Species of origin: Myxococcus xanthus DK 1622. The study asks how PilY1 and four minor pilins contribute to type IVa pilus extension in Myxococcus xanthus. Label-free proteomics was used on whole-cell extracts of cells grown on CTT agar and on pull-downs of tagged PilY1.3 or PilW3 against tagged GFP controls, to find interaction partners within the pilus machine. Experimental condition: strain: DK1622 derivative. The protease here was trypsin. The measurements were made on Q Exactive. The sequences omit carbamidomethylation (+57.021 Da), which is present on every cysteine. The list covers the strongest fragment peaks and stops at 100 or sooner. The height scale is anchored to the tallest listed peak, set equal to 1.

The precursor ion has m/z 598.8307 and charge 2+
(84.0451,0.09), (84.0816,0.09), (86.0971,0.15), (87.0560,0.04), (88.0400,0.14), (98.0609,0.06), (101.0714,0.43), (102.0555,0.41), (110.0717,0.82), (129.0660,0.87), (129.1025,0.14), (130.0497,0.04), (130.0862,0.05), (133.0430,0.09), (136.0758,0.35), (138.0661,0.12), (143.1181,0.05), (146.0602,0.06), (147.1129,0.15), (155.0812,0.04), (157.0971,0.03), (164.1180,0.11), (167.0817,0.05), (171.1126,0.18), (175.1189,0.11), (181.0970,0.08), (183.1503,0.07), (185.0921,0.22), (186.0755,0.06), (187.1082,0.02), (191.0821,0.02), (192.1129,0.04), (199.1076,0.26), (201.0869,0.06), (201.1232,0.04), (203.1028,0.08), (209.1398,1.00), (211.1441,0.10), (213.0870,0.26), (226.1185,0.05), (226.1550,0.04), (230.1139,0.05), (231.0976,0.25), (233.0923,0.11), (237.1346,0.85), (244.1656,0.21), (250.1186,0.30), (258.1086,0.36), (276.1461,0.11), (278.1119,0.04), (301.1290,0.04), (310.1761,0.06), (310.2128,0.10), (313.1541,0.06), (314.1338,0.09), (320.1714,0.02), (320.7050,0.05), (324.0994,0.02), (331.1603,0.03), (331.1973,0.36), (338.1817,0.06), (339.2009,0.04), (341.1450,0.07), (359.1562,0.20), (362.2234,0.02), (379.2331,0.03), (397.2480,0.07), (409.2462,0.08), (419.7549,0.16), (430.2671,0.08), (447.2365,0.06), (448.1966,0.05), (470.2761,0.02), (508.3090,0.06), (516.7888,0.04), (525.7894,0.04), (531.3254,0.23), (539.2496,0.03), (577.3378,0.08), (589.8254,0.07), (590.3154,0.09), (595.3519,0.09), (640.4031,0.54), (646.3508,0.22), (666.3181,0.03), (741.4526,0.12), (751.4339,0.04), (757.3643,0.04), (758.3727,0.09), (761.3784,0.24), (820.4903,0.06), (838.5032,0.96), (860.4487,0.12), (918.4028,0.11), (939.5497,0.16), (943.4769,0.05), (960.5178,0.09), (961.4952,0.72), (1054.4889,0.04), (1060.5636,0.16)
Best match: GAETPTPLVSPK, probability 0.99
Mods: none; Calculated mass: 1195.6449 Da; Matched intensity: 40%; Bonds covered: 9 of 11; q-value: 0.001; Protein match: Long-chain-fatty-acid--CoA ligase (MXAN_2536, Q1D9B8); Taxon: Myxococcus xanthus; Measured neutral mass: 1195.647 Da; Residues the ladder does not order: G1-A2, P7-L8
Identified fragments: 84.0451 immonium E-H2O, 84.0816 immonium K-NH3, 86.0971 immonium L/I, 101.0714 a2, 102.0555 immonium E, 129.0660 b2, 129.1025 y1-H2O, 130.0862 y1-NH3, 147.1129 y1, 226.1550 y2-H2O, 230.1139 a3, 244.1656 y2, 258.1086 b3, 310.2128 int(PLV), 320.7050 y6^2, 331.1603 a4, 331.1973 y3, 341.1450 b4-H2O, 359.1562 b4, 362.2234 y7-H2O^2, 397.2480 int(PLVS), 409.2462 int(PTPL), 419.7549 y8^2, 430.2671 y4, 470.2761 y9^2, 539.2496 b6-H2O, 589.8254 precursor-H2O^2, 590.3154 precursor-NH3^2, 640.4031 y6, 741.4526 y7, 820.4903 y8-H2O, 838.5032 y8, 939.5497 y9